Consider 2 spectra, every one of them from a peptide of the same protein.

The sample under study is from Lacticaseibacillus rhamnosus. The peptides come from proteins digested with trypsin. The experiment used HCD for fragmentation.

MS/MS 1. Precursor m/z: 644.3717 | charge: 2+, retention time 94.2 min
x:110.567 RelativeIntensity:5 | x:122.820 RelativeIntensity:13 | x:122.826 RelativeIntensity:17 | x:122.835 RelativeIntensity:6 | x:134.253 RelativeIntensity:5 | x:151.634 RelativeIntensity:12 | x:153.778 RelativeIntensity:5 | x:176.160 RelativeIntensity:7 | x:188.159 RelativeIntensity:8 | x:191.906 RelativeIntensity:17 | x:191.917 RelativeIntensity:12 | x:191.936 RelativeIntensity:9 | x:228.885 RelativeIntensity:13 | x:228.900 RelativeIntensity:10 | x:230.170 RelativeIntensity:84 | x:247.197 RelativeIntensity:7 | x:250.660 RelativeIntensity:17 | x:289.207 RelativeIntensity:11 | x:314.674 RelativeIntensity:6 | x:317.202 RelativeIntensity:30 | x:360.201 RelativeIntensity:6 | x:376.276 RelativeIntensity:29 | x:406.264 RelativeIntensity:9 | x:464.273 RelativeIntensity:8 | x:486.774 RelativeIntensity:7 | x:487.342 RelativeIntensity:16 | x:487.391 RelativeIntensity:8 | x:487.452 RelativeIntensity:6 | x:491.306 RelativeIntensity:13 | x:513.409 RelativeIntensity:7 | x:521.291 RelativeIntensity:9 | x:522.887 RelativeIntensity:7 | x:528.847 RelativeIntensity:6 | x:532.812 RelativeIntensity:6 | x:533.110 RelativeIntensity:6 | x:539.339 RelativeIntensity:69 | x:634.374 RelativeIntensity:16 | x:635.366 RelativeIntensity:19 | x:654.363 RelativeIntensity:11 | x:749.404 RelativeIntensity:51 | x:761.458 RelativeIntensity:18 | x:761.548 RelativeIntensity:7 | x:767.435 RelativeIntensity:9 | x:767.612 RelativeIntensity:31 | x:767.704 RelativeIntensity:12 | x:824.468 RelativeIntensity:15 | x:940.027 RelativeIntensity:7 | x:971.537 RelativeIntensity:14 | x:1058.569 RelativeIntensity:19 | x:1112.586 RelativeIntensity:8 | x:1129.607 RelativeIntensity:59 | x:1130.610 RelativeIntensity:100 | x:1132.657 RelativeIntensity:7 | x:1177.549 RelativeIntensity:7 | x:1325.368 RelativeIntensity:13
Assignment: (tmt)-SFGIDYK(tmt) - 99%
Ions assigned:
  230.170 whole tag
  289.207 a1
  317.202 b1
  376.276 y1
  464.273 b2
  521.291 b3
  539.339 y2
  634.374 b4
  635.366 prec-H2O^2
  654.363 y3
  749.404 b5
  767.435 y4
  824.468 y5
  971.537 y6

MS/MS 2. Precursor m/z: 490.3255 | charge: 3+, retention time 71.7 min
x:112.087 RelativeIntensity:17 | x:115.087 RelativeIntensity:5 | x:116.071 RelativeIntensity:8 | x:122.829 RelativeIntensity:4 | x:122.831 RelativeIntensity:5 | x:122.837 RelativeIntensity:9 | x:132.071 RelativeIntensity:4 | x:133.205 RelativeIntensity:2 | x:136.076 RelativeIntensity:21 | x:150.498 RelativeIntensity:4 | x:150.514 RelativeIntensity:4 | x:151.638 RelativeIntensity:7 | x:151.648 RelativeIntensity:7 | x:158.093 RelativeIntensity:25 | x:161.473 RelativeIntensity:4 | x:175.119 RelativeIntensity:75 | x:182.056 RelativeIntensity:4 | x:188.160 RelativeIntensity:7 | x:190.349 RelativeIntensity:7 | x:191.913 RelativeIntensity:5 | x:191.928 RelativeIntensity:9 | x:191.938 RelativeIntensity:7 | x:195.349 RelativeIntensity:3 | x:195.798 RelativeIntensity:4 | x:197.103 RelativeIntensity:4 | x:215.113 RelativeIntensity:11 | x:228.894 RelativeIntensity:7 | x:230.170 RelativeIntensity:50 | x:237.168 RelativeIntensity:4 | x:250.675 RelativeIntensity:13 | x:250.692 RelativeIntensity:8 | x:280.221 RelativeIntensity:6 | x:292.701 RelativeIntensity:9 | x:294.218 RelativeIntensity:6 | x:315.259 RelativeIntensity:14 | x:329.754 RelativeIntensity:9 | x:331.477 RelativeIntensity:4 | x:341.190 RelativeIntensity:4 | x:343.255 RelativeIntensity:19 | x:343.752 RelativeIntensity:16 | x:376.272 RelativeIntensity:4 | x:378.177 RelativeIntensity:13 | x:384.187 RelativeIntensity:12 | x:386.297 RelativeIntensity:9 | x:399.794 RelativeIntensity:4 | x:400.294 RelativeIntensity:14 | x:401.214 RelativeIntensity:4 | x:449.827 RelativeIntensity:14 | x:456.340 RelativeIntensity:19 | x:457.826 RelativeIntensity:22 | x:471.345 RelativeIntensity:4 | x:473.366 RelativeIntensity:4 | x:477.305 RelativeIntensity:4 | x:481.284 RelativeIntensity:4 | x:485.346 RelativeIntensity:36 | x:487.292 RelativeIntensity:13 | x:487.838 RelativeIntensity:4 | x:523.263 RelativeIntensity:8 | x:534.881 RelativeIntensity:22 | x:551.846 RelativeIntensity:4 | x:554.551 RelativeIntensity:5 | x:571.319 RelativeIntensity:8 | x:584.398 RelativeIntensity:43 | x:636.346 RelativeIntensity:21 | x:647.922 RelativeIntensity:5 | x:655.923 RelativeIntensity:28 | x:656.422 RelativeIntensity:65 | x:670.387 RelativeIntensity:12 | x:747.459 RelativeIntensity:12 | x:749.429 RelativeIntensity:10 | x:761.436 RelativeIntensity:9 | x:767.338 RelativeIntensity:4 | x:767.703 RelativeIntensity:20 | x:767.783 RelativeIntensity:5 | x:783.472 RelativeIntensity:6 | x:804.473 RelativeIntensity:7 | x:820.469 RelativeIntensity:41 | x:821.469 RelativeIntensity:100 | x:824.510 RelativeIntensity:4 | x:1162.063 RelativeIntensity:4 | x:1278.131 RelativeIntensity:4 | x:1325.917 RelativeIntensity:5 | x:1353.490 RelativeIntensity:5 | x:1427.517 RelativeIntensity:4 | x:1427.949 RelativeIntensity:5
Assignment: (tmt)-K(tmt)VIVAVPER - 99%
Ions assigned:
  112.087 R-NH3 immonium
  158.093 y1-NH3
  175.119 y1
  230.170 whole tag
  294.218 b1^2
  343.752 b2^2
  384.187 y3-NH3
  400.294 b3^2
  401.214 y3
  449.827 b4^2
  485.346 b5^2
  534.881 b6^2
  571.319 y5
  647.922 b8^2
  670.387 y6
  783.472 y7

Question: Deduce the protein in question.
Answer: DEAD/DEAH box helicase (E6L36_04920, A0AB74IAU6).

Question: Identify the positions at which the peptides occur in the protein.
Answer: KVIVAVPER (70-78), SFGIDYK (230-236).

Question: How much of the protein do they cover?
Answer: Together they cover 16 out of 650 residues (2%).